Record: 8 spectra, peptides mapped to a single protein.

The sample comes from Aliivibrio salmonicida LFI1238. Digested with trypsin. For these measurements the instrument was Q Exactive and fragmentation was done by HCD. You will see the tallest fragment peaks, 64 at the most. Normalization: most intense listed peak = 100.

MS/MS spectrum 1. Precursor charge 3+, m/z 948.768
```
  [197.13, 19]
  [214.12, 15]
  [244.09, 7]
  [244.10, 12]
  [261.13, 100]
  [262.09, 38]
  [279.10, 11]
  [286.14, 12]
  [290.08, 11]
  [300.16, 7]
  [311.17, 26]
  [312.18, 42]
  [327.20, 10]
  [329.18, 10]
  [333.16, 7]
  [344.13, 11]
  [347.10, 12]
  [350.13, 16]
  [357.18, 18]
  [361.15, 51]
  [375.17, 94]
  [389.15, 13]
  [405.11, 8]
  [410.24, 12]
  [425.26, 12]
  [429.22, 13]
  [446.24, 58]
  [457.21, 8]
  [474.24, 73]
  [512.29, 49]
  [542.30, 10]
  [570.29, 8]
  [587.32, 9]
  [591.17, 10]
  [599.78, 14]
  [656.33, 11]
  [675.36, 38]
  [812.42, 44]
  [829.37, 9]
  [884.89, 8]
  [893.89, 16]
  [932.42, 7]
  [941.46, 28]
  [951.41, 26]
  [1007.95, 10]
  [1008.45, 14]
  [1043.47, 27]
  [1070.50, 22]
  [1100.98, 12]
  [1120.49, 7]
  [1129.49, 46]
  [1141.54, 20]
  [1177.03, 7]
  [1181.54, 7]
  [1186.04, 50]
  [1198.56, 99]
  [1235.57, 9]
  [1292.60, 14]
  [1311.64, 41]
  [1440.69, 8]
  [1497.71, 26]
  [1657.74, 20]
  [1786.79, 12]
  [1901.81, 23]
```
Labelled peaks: {"b2-CH4SO": 197.13, "int(NV)": 214.12, "int(GDA)": 244.09, "b2": 261.13, "int(M[+15.9949]N)": 262.09, "int(LGD)": 286.14, "int(EC[+57.0215])": 290.08, "int(DAI)": 300.16, "b3-CH4SO": 311.17, "y2": 312.18, "int(NVL)": 327.20, "int(EC[+57.0215]G)": 347.10, "int(LGDA)": 357.18, "int(M[+15.9949]NV)": 361.15, "b3": 375.17, "int(DEC[+57.0215])": 405.11, "b4-CH4SO": 410.24, "y3": 425.26, "a4": 446.24, "b4-NH3": 457.21, "b4": 474.24, "y4": 512.29, "b5-NH3": 570.29, "b5": 587.32, "y10²⁺": 599.78, "y11²⁺": 656.33, "y5": 675.36, "y6": 812.42, "y14²⁺": 829.37, "y15-H2O²⁺": 884.89, "y15²⁺": 893.89, "y7": 941.46, "y16²⁺": 951.41, "y17²⁺": 1007.95, "y17²⁺ iso1": 1008.45, "y18²⁺": 1043.47, "y8": 1070.50, "y19²⁺": 1100.98, "y20-H2O²⁺": 1120.49, "y20²⁺": 1129.49, "y9": 1141.54, "y21-H2O²⁺": 1177.03, "y10-NH3": 1181.54, "y21²⁺": 1186.04, "y10": 1198.56, "y22²⁺": 1235.57, "y23²⁺": 1292.60, "y11": 1311.64, "y12": 1440.69, "y13": 1497.71, "y14": 1657.74, "y15": 1786.79, "y16": 1901.81}
Peptide: IM[+15.9949]NVLGDAIDEC[+57.0215]GEIGAEEHYSIHR
Match confidence: 0.99
Alternatives: n/a

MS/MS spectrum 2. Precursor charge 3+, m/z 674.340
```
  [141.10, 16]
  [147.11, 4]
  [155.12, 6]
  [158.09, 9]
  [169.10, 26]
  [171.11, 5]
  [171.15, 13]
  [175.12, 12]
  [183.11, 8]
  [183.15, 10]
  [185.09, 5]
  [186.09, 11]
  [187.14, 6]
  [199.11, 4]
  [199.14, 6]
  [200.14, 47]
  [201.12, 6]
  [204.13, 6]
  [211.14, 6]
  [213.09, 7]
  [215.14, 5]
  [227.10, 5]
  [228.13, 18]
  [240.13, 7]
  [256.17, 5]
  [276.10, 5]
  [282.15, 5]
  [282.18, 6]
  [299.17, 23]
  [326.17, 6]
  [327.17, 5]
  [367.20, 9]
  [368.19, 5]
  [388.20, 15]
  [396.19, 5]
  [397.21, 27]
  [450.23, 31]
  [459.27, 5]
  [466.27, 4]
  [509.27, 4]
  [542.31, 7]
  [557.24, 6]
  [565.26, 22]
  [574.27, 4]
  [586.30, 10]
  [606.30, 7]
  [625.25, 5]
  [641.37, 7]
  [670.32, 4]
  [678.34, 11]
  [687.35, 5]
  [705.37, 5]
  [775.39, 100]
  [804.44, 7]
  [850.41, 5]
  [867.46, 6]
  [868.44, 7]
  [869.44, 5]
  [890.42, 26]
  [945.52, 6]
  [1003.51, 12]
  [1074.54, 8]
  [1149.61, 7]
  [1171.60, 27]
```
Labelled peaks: {"int(PA-CO)": 141.10, "y1-NH3": 158.09, "int(PA)": 169.10, "int(GL)": 171.11, "y1": 175.12, "int(PL-CO)": 183.15, "int(DP-CO)": 185.09, "a2": 200.14, "int(PL)": 211.14, "int(DP)": 213.09, "b2": 228.13, "int(SMG)": 276.10, "b3-NH3": 282.15, "int(PAI)": 282.18, "b3": 299.17, "int(IDP)": 326.17, "b4-H2O": 368.19, "y7²⁺": 388.20, "int(PAID)": 397.21, "y4": 450.23, "b6-NH3": 557.24, "y5": 565.26, "b6": 574.27, "y11²⁺": 586.30, "b7-NH3": 670.32, "y6": 678.34, "b7": 687.35, "y7": 775.39, "b8": 850.41, "y8": 890.42, "y9": 1003.51, "y10": 1074.54, "y11": 1171.60}
Peptide: NIASMGLYPAIDPLDSTSR
Match confidence: 0.99
Alternatives: n/a

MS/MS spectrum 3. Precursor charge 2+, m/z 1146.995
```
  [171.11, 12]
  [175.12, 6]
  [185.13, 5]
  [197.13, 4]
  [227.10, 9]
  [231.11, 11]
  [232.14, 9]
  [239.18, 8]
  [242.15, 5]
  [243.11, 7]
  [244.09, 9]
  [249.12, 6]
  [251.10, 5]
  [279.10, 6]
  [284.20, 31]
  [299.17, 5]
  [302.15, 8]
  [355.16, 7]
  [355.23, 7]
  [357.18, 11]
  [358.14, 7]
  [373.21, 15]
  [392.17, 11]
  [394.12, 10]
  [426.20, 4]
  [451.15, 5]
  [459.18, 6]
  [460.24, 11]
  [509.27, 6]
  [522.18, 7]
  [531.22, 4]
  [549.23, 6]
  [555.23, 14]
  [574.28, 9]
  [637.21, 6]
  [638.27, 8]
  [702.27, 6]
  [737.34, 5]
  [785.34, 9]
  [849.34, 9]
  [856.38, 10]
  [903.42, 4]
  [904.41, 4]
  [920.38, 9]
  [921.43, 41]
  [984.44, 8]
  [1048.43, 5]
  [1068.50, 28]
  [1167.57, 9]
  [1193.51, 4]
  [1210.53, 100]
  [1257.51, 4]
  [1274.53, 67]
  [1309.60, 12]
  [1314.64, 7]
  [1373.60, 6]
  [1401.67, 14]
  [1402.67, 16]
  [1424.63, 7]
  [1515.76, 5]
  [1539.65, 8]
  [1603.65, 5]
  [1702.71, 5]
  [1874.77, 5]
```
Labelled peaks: {"b2": 171.11, "y1": 175.12, "y2": 232.14, "int(LAG)": 242.15, "int(AGD)": 244.09, "b3": 284.20, "int(PEQ)": 355.16, "b4": 355.23, "int(LAGD)": 357.18, "y3": 392.17, "int(DYD)": 394.12, "int(PEQA)": 426.20, "int(GDYD)": 451.15, "b6-H2O": 509.27, "y4": 555.23, "y5-CH4SO": 638.27, "y5": 702.27, "y6-CH4SO": 785.34, "y6": 849.34, "y7-CH4SO": 856.38, "y7": 920.38, "y8-CH4SO": 984.44, "y8": 1048.43, "y10-CH4SO": 1210.53, "y10-NH3": 1257.51, "y10": 1274.53, "y11-CH4SO": 1309.60, "y12-CH4SO": 1424.63, "y13-CH4SO": 1539.65, "y13": 1603.65, "y14-CH4SO": 1702.71, "y16-CH4SO": 1874.77}
Peptide: GLLAGDYDDVPEQAFM[+15.9949]YC[+57.0215]GR
Match confidence: 0.99
Alternatives: n/a

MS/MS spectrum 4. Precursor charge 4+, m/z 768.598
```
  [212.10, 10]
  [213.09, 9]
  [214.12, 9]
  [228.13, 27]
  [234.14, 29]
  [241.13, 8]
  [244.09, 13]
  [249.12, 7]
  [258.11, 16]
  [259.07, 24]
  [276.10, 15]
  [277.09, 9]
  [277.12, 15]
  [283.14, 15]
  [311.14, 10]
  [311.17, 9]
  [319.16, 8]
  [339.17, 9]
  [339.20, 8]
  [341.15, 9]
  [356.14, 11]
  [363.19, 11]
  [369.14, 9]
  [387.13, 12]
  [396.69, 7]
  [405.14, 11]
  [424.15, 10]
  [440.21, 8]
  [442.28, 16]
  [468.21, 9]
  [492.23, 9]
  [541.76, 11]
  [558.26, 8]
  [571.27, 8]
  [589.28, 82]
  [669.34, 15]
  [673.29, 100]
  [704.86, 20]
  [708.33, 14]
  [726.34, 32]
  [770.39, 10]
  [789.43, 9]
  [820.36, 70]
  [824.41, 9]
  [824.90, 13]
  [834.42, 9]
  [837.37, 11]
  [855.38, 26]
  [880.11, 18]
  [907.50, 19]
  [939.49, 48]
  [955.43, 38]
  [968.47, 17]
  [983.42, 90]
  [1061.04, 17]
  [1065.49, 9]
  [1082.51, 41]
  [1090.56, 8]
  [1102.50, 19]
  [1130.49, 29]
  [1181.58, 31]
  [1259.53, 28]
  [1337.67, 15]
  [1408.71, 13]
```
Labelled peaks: {"int(VN)": 214.12, "int(NI)": 228.13, "y2": 234.14, "b2-NH3": 241.13, "int(FE-CO)": 249.12, "int(QE)": 258.11, "int(EM[+15.9949]-H2O)": 259.07, "int(M[+15.9949]Q)": 276.10, "int(EM[+15.9949])": 277.09, "int(FE)": 277.12, "int(FY-CO)": 283.14, "int(FY)": 311.14, "int(PEE)": 356.14, "y3": 363.19, "int(EM[+15.9949]Q-H2O)": 387.13, "int(EM[+15.9949]Q)": 405.14, "int(FEM[+15.9949])": 424.15, "y4": 492.23, "y9²⁺": 541.76, "b5": 558.26, "y5-H2O": 571.27, "y5": 589.28, "y12²⁺": 669.34, "b6": 673.29, "y13²⁺": 704.86, "y6-H2O": 708.33, "y6": 726.34, "b7": 820.36, "y15-H2O²⁺": 824.41, "y15-NH3²⁺": 824.90, "y7-H2O": 837.37, "y7": 855.38, "a8": 955.43, "y8": 968.47, "b8": 983.42, "y9-NH3": 1065.49, "y9": 1082.51, "a9": 1102.50, "b9": 1130.49, "y10": 1181.58, "b10": 1259.53, "y12": 1337.67, "y13": 1408.71}
Peptide: TREGNDFYFEM[+15.9949]QEAGVVNIEHPEESK
Match confidence: 0.99
Alternatives: n/a

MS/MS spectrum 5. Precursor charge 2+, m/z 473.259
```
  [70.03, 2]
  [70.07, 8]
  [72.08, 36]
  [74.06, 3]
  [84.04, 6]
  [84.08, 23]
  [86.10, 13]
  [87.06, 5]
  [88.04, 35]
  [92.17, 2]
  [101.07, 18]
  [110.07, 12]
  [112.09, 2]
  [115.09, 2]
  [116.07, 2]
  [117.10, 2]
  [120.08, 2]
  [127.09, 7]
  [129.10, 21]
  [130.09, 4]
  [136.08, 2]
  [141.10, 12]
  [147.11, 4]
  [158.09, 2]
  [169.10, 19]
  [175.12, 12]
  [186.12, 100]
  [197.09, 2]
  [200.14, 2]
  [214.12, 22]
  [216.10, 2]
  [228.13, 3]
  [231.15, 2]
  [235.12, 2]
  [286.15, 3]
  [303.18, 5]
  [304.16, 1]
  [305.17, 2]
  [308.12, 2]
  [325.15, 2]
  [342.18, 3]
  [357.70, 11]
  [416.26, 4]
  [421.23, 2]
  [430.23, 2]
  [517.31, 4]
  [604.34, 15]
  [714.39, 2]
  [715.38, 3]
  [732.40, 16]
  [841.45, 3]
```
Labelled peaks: {"Imm-V": 72.08, "Imm-T": 74.06, "Imm-Q-NH3": 84.04, "Imm-L/I": 86.10, "a1": 87.06, "Imm-Q": 101.07, "Imm-R-NH3": 112.09, "y1-NH3": 158.09, "y1": 175.12, "a2": 186.12, "b2-NH3": 197.09, "int(VQ-CO)": 200.14, "b2": 214.12, "int(QS)": 216.10, "int(VQ)": 228.13, "y2-NH3": 286.15, "y2": 303.18, "b3-NH3": 325.15, "b3": 342.18, "y6-H2O²⁺": 357.70, "y3": 416.26, "int(QSTL)": 430.23, "y4": 517.31, "y5": 604.34, "y6-H2O": 714.39, "y6-NH3": 715.38, "y6": 732.40}
Peptide: NVQSTLQR
Match confidence: 0.99
Alternatives: n/a

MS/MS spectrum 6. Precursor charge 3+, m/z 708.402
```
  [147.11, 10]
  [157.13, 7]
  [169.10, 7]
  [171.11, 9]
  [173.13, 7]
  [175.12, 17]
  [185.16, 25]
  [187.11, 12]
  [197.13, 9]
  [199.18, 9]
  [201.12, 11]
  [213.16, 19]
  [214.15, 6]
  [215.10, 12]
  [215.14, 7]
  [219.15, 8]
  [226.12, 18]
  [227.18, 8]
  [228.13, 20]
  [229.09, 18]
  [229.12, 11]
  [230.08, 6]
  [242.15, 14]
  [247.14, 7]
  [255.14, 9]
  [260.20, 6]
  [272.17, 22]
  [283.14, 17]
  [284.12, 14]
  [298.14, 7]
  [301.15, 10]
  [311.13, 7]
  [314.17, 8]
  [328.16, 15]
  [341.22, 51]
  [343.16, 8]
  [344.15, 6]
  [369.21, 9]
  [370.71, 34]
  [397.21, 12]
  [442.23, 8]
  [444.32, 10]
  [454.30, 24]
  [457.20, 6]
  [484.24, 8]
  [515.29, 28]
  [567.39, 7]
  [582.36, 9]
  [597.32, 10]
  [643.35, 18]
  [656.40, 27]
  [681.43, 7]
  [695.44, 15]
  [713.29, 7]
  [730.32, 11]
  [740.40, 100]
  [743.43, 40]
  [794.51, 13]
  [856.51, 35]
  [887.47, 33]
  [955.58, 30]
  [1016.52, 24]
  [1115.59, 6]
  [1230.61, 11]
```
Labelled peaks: {"int(SV-H2O)": 169.10, "int(IG)": 171.11, "y1": 175.12, "a2": 185.16, "int(SV)": 187.11, "int(VP)": 197.13, "int(II-CO)": 199.18, "int(VE-CO)": 201.12, "b2": 213.16, "int(QI-CO)": 214.15, "int(VD)": 215.10, "int(PQ)": 226.12, "int(II)": 227.18, "int(VQ)": 228.13, "int(VE)": 229.12, "int(QI)": 242.15, "y2-NH3": 255.14, "y2": 272.17, "int(PQG)": 283.14, "int(VVD)": 314.17, "b3": 341.22, "int(DVE)": 344.15, "y7²⁺": 370.71, "b4": 454.30, "y5": 515.29, "b5": 567.39, "y6": 643.35, "b7": 695.44, "y7": 740.40, "b8": 794.51, "y8": 887.47, "y9": 1016.52, "y10": 1115.59, "y11": 1230.61}
Peptide: IVQIIGAVVDVEFPQGSVPR
Match confidence: 0.99
Alternatives: n/a

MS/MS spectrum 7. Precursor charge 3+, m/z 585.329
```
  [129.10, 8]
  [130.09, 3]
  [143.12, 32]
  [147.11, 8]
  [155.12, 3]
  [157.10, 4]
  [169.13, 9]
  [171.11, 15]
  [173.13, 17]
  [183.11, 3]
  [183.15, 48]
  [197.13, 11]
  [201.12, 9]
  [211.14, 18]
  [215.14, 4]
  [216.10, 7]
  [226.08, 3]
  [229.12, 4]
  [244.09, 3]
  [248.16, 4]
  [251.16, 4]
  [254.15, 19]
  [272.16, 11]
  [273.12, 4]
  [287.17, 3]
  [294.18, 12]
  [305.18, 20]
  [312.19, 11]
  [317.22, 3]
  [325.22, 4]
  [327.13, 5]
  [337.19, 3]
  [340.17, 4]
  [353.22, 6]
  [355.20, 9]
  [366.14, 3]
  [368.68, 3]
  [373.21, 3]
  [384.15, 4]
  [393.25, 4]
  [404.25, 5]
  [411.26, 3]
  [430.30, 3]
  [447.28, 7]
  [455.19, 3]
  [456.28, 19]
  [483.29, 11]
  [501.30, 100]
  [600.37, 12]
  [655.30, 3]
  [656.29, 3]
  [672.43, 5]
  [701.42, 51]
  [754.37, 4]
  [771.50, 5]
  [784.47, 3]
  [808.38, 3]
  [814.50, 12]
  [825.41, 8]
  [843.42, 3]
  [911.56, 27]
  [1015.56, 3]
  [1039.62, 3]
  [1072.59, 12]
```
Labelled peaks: {"y1-H2O": 129.10, "y1-NH3": 130.09, "a2": 143.12, "y1": 147.11, "int(VG)": 157.10, "int(VP-CO)": 169.13, "b2": 171.11, "int(TV-CO)": 173.13, "int(TV-H2O)": 183.11, "int(PI-CO)": 183.15, "int(VP)": 197.13, "int(TV)": 201.12, "int(PI)": 211.14, "int(LT)": 215.14, "int(NT)": 216.10, "int(EN-H2O)": 226.08, "int(VE)": 229.12, "int(EN)": 244.09, "y2": 248.16, "y5²⁺": 251.16, "b3-H2O": 254.15, "b3": 272.16, "int(NTG)": 273.12, "y3-H2O": 287.17, "int(PIT-H2O)": 294.18, "y3": 305.18, "int(PIT)": 312.19, "b4-H2O": 353.22, "int(PVGT)": 355.20, "y4": 404.25, "int(PITV)": 411.26, "y9-H2O²⁺": 447.28, "y9²⁺": 456.28, "y5-H2O": 483.29, "y5": 501.30, "y6": 600.37, "y7": 701.42, "b8-H2O": 754.37, "y8": 814.50, "b9-H2O": 825.41, "b9": 843.42, "y9": 911.56, "y11": 1039.62}
Peptide: GLTVENTGAPITVPVGTK
Match confidence: 0.99
Alternatives: n/a

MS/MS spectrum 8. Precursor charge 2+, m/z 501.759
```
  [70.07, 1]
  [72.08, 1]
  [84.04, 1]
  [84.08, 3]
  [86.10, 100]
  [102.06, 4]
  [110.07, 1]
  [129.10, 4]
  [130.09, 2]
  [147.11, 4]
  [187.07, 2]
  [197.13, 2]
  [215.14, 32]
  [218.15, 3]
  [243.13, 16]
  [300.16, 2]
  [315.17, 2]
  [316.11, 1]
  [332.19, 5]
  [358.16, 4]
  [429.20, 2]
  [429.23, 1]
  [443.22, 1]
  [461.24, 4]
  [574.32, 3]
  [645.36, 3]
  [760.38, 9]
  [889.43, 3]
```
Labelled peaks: {"Imm-E-H2O": 84.04, "Imm-K-NH3": 84.08, "Imm-L/I": 86.10, "Imm-E": 102.06, "y1-H2O": 129.10, "y1-NH3": 130.09, "y1": 147.11, "int(DA)": 187.07, "a2": 215.14, "y2": 218.15, "b2": 243.13, "int(DAL)": 300.16, "y3-NH3": 315.17, "int(EDA)": 316.11, "y3": 332.19, "b3": 358.16, "b4": 429.20, "y4-H2O": 443.22, "y4": 461.24, "y5": 574.32, "y6": 645.36, "y7": 760.38, "y8": 889.43}
Peptide: IEDALENAK
Match confidence: 0.99
Alternatives: n/a

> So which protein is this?
ATP synthase subunit beta (atpD, B6EHG4).

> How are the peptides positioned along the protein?
IVQIIGAVVDVEFPQGSVPR (6-25), GLTVENTGAPITVPVGTK (66-83), IMNVLGDAIDECGEIGAEEHYSIHR (88-112), TREGNDFYFEMQEAGVVNIEHPEESK (184-209), NIASMGLYPAIDPLDSTSR (332-350), NVQSTLQR (367-374), GLLAGDYDDVPEQAFMYCGR (437-456), IEDALENAK (457-465).

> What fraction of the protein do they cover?
A total of 145 of 467 residues (31%).